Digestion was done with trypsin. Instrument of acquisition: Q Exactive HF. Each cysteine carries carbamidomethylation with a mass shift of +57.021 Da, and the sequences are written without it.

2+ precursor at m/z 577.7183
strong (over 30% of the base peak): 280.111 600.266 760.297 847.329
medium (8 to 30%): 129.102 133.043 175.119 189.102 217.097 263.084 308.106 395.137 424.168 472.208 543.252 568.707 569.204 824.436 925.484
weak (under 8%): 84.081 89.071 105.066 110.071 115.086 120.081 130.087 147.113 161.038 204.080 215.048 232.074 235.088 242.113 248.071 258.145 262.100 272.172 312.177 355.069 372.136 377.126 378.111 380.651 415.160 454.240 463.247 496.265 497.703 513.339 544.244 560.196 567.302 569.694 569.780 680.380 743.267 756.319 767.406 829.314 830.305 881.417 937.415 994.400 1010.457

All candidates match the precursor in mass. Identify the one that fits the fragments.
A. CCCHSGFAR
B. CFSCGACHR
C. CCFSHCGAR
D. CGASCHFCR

B, which is CFSCGACHR. Matching b and y ions: 3 for A, 12 for B, 4 for C and 3 for D.

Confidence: 0.99
Peak annotations: a2 (280.111) | y7 (847.329) | y5 (600.266) | y6 (760.297) | b2 (308.106) | a1 (133.043) | y1 (175.119) | p-NH3^2 (569.204) | b3 (395.137) | y3 (472.208) | y7^2 (424.168) | p-H2O^2 (568.707) | y8^2 (497.703) | y2 (312.177) | y8 (994.400) | b3-H2O (377.126) | internal AC (232.074) | y6^2 (380.651) | y7-NH3 (830.305) | imm. F (120.081) | y7-H2O (829.314) | y6-NH3 (743.267) | y7-H2O^2 (415.160) | imm. H (110.071) | y6-NH3^2 (372.136) | internal SC (248.071) | internal AC-CO (204.080)